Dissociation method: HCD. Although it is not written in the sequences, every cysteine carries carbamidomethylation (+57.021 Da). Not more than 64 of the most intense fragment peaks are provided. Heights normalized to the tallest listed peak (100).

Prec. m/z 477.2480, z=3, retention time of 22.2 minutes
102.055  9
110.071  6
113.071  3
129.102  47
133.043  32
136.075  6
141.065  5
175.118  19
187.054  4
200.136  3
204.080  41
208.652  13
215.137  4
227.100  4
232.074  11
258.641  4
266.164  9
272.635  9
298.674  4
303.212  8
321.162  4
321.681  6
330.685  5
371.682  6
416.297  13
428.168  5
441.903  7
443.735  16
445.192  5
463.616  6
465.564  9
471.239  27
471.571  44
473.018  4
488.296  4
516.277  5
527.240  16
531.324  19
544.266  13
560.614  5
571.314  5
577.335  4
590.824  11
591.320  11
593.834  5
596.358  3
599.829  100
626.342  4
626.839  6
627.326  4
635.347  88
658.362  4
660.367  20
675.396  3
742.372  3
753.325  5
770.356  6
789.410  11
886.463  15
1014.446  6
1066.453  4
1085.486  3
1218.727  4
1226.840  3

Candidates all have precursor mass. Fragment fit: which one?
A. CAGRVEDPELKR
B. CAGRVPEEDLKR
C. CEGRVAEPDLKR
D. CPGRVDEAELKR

The peptide is CAGRVPEEDLKR (B). Compare the matched b and y ions: 14 for A, 20 for B, 8 for C and 6 for D.

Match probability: 90%
Annotated peaks:
m/z 175.118: y1
m/z 303.212: y2
m/z 416.297: y3
m/z 208.652: y3 2+
m/z 531.324: y4
m/z 266.164: y4 2+
m/z 660.367: y5
m/z 330.685: y5 2+
m/z 789.410: y6
m/z 886.463: y7
m/z 443.735: y7 2+
m/z 571.314: y9 2+
m/z 599.829: y10 2+
m/z 635.347: y11 2+
m/z 232.074: b2
m/z 445.192: b4
m/z 544.266: b5
m/z 272.635: b5 2+
m/z 321.162: b6 2+
m/z 770.356: b7
m/z 200.136: y3-NH3 2+
m/z 321.681: y5-H2O 2+
m/z 590.824: y10-H2O 2+
m/z 591.320: y10-NH3 2+
m/z 626.342: y11-H2O 2+
m/z 626.839: y11-NH3 2+
m/z 428.168: b4-NH3
m/z 527.240: b5-NH3
m/z 753.325: b7-NH3
m/z 133.043: a1
m/z 204.080: a2
m/z 471.239: parent-H2O 3+
m/z 471.571: parent-NH3 3+
m/z 227.100: int(PE)
m/z 102.055: immonium E